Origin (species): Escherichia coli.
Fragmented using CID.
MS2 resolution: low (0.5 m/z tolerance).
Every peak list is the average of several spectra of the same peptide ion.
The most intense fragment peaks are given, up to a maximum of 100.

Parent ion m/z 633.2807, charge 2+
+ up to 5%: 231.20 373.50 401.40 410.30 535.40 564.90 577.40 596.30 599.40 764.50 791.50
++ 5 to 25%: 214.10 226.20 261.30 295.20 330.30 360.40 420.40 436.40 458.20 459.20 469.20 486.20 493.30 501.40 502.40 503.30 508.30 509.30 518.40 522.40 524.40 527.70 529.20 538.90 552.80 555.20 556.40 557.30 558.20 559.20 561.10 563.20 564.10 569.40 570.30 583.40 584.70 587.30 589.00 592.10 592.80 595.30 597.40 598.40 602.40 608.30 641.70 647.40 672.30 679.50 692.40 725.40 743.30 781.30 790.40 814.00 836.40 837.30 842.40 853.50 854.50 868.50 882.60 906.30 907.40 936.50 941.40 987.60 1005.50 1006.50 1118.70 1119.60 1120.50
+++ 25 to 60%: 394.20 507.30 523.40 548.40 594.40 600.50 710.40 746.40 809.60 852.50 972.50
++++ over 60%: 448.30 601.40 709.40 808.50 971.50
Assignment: M(ox)M(ox)YVDAYVNK
Conf.: high, 99%
Modified residues: oxidation on M1 and oxidation on M2 | Elemental formula: C55H84N12O18S2 | Calculated monoisotopic mass: 1264.5468 Da | Share of listed intensity explained: 44% | Bonds covered: 9 of 9 | Species: Escherichia coli | Order taken from the database: none
Interpreted peaks:
m/z 709.40: y6
m/z 971.50: y8
m/z 808.50: y7
m/z 972.50: y8 iso1
m/z 594.40: y5
m/z 809.60: y7 iso1
m/z 710.40: y6 iso1
m/z 523.40: y4
m/z 458.20: b3
m/z 557.30: b4
m/z 295.20: b2
m/z 595.30: y5 iso1
m/z 1005.50: b8
m/z 261.30: y2
m/z 672.30: b5
m/z 360.40: y3
m/z 743.30: b6
m/z 906.30: b7
m/z 529.20: a4
m/z 907.40: b7 iso1
m/z 1119.60: b9
m/z 524.40: y4 iso1
m/z 1006.50: b8 iso1
m/z 1120.50: b9 iso1
m/z 558.20: b4 iso1
m/z 790.40: y7-H2O
m/z 459.20: b3 iso1
m/z 1118.70: y9
m/z 692.40: y6-NH3
m/z 725.40: b6-H2O
m/z 577.40: y5-NH3